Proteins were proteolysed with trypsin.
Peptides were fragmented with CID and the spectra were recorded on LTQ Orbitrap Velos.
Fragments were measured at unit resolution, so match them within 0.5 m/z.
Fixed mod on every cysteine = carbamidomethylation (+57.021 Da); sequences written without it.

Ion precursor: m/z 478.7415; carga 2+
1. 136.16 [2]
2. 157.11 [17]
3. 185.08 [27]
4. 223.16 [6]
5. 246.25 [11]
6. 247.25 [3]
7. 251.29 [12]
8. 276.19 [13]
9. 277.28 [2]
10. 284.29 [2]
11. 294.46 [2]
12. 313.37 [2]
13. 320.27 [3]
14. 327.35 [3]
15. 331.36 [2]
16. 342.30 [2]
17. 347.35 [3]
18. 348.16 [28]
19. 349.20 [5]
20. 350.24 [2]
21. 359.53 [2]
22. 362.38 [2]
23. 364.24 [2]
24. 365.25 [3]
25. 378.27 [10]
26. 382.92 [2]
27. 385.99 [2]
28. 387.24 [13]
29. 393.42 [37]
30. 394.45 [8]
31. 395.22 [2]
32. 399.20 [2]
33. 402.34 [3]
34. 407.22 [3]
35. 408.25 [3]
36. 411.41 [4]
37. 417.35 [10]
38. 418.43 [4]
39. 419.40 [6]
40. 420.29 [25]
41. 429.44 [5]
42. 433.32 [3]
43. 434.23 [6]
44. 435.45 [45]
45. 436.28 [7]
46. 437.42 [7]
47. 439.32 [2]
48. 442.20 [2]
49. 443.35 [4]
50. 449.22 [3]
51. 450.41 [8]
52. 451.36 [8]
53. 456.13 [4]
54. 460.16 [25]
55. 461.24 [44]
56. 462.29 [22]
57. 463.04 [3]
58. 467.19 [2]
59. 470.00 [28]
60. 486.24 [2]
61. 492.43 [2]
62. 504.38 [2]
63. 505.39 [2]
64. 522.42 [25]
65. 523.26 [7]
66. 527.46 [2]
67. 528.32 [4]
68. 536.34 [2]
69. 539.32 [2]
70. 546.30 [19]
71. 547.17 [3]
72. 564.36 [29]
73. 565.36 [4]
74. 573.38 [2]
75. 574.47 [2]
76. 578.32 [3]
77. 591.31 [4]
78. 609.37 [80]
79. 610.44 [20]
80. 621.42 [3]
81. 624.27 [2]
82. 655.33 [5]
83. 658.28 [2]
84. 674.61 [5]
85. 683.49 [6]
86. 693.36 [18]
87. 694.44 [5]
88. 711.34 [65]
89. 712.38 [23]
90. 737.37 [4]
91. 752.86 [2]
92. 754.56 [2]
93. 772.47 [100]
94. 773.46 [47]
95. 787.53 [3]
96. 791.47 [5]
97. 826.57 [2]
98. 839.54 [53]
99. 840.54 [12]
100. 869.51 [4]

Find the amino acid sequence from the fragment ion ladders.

Neutral mass 955.468 Da (precursor m/z 478.7415, 2+).

From the C-terminus, the y series, with water plus one proton (19.018) as its origin:
y2 246.25: +227.23 = a gap that could be A + R, or K/Q + V, or L/I + N
y3 393.42: +147.17 = F
y4 522.42: +129.00 = E
y5 609.37: +86.95 = S
y6 772.47: +163.10 = Y
y7 869.51: +97.04 = P
Gap between the last y ion and the whole peptide (MH+): 86.97 = S

b ladder as read from the N-terminus, with a proton (1.007) as the base:
b2 185.08: +184.07 = a gap that could be A + L/I, or P + S
b3 348.16: +163.08 = Y
b5 564.36: +216.20 = a gap that could be D + T, or E + S
b6 711.34: +146.98 = F
b7 839.54: +128.20 = K/Q
What is left from the last b ion to MH+ less water: 98.93 = V

The peptide SPYSEFKV is the match, with a theoretical mass of 955.465 Da. These steps cannot tell K from Q.

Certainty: 0.99
Peaks accounted for:
* 136.16 = immonium Y
* 157.11 = a2
* 185.08 = b2
* 246.25 = y2
* 320.27 = a3
* 348.16 = b3
* 393.42 = y3
* 394.45 = y3 iso1
* 417.35 = b4-H2O
* 418.43 = b4-H2O iso1
* 420.29 = b7^2
* 435.45 = y7^2
* 470.00 = p-H2O^2
* 504.38 = y4-H2O
* 505.39 = y4-NH3
* 522.42 = y4
* 523.26 = y4 iso1
* 536.34 = a5
* 546.30 = b5-H2O
* 547.17 = b5-H2O iso1
* 564.36 = b5
* 565.36 = b5 iso1
* 609.37 = y5
* 610.44 = y5 iso1
* 693.36 = b6-H2O
* 694.44 = b6-H2O iso1
* 711.34 = b6
* 712.38 = b6 iso1
* 754.56 = y6-H2O
* 772.47 = y6
* 773.46 = y6 iso1
* 839.54 = b7
* 840.54 = b7 iso1
* 869.51 = y7